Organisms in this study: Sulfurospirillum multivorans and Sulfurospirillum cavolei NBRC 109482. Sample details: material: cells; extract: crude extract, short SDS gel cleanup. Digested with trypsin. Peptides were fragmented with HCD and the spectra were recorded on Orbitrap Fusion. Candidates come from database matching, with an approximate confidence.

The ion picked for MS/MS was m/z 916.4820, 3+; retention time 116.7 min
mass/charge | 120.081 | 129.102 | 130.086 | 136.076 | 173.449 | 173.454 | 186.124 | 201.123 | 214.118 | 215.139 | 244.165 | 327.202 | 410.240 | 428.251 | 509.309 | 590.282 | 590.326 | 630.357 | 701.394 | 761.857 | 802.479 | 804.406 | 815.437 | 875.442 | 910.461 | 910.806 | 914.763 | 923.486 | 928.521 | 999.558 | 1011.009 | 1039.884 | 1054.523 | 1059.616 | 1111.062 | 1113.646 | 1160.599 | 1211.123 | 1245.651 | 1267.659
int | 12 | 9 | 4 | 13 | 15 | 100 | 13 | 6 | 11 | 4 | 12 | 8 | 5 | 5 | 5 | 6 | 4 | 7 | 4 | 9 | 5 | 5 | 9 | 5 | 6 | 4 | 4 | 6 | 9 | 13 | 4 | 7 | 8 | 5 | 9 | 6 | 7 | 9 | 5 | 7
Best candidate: NVLTVISDIADQTNLLALNAAIEAAR with a calcium ion in place of two protons (+37.947 Da) (unlocalised) (prob. 40%)
Labelled peaks:
y6: 630.357
y7: 701.394
y8: 815.437
y9: 928.521
y10: 999.558
y19^2: 1011.009
y20^2: 1054.523
y21^2: 1111.062
y22^2: 1160.599
y23^2: 1211.123
y24^2: 1267.659
b2: 214.118
b3: 327.202
b4: 428.251
b4-18: 410.240
b5-18: 509.309
a2: 186.124
prec-17^3: 910.806